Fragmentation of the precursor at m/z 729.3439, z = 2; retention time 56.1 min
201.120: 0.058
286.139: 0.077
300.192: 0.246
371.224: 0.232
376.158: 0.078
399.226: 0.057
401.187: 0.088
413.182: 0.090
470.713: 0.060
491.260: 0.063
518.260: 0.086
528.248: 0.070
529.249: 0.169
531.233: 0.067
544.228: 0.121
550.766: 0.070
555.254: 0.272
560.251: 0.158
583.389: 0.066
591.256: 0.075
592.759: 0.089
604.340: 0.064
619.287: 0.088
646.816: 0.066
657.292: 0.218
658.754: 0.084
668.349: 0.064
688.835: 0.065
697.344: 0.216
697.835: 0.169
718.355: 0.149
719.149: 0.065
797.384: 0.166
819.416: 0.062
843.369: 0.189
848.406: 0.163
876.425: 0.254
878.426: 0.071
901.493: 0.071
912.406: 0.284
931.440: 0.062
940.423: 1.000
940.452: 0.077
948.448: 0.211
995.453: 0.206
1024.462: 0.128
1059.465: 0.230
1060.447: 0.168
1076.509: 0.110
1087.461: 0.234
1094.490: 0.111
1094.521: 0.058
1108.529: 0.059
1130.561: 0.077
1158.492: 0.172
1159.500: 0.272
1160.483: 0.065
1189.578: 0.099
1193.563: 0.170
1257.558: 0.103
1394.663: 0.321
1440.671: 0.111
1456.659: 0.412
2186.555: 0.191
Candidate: TVVAM[Oxidation]PWEFSM[Oxidation]K, 0.99
Calculated mass: 1456.6731 Da; Explained intensity: 40%; Cleavages seen: 7 of 11; Measured neutral mass: 1456.673 Da
Ion assignments: 201.120 b2, 300.192 b3, 371.224 b4, 413.182 y6-H2O 2+, 470.713 y7 2+, 518.260 b5, 528.248 y4, 544.228 y8 2+, 560.251 int. PWEF, 657.292 y5, 697.344 prec-CH4SO 2+, 843.369 y6, 876.425 y7-CH4SO, 940.423 y7, 1087.461 y8, 1094.490 y9-CH4SO, 1158.492 y9, 1193.563 y10-CH4SO, 1257.558 y10

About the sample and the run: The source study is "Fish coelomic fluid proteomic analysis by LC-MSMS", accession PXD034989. The protease here was trypsin. Tandem mass spectra were obtained on timsTOF Pro.